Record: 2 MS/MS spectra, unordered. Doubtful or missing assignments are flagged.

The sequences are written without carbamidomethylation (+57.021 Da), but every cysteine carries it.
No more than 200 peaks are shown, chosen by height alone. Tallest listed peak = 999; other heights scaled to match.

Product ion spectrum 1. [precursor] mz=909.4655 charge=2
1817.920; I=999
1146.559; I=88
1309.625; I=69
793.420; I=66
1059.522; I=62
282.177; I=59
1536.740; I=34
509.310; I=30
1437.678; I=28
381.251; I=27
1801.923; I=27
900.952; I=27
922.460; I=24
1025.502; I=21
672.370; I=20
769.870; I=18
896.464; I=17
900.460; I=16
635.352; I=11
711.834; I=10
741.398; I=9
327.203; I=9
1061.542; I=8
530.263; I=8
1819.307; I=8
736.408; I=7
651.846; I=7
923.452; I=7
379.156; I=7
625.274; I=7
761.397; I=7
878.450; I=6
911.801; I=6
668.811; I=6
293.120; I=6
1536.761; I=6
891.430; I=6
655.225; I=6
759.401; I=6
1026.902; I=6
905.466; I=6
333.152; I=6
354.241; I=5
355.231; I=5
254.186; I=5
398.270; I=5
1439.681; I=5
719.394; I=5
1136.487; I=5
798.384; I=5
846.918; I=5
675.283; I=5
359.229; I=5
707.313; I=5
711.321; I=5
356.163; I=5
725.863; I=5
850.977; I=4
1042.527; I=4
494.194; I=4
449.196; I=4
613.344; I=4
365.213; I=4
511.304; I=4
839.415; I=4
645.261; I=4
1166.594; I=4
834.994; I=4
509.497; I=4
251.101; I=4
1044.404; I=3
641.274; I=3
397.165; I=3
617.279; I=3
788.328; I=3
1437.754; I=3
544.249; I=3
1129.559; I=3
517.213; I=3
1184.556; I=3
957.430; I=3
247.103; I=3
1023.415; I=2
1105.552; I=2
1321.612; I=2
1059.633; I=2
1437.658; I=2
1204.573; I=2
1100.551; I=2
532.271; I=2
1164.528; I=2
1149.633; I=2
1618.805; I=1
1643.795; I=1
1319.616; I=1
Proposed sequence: (+26)-VGVVQYSHEGTFEAIR (prob. 0.85)
Backbone bonds with an ion: 11 of 15 | Source protein: Collagen alpha-2(VI) chain (Col6a2, Q02788) | Neutral mass: 1816.916 Da
Peak annotations: {"635.352": "y5", "736.408": "y6", "793.420": "y7", "922.460": "y8", "1059.522": "y9", "530.263": "y9(2+)", "1146.559": "y10", "1309.625": "y11", "1437.678": "y12", "1536.740": "y13", "846.918": "y15(2+)", "282.177": "b3", "381.251": "b4", "509.310": "b5", "672.370": "b6", "759.401": "b7", "896.464": "b8", "1025.502": "b9", "1643.795": "b15", "1618.805": "y14-17", "741.398": "b7-18", "878.450": "b8-18", "254.186": "a3", "900.460": "p-18(2+)", "900.952": "p-17(2+)", "1817.920": "p", "327.203": "int VVQ"}

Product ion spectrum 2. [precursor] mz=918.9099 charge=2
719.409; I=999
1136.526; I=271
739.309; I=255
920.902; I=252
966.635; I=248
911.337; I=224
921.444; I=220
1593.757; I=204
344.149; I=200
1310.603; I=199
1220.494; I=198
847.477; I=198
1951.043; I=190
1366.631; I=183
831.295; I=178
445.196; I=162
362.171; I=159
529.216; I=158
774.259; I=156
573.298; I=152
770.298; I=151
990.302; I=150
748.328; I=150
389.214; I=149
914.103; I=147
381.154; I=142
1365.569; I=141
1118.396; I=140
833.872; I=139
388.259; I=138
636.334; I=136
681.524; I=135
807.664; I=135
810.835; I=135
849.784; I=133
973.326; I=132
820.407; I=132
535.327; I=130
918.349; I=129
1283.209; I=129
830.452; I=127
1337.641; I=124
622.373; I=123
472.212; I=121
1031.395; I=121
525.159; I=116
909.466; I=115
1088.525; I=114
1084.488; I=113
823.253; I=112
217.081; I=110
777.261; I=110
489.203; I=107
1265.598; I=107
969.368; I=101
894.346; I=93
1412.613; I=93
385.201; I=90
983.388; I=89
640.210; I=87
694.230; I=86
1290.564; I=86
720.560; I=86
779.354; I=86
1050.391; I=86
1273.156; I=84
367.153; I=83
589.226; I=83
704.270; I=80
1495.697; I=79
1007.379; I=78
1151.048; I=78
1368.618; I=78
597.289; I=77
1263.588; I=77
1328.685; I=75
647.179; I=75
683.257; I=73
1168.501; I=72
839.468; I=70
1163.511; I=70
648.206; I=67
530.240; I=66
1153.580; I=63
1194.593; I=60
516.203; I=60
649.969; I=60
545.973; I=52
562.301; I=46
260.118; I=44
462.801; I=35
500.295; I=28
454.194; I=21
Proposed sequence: DEVQGN(deam)GCEQPSFQIK (prob. 0.80) / DEVQGNGCEQPSFQIK via the M+1 peak (prob. 0.05)
Source protein: Heat shock protein beta-9 (Hspb9, Q9DAM3) | Neutral mass: 1835.805 Da
Peak annotations for the leading candidate: {"388.259": "y3", "535.327": "y4", "719.409": "y6", "847.477": "y7", "1136.526": "y9", "597.289": "y10(2+)", "344.149": "b3", "472.212": "b4", "529.216": "b5", "1118.396": "b10", "830.452": "y7-17", "1290.564": "y11-18", "454.194": "b4-18", "683.257": "b7-18", "973.326": "b9-17", "217.081": "a2"}

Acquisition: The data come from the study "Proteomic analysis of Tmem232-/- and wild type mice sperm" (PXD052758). Sample from Mus musculus. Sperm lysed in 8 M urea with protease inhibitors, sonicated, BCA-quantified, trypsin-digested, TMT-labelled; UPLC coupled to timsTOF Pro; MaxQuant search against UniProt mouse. Enzyme used for proteolysis: trypsin. MS instrument: timsTOF Pro. Fragment m/z values are singly charged equivalents where a charge could be assigned, and as recorded otherwise.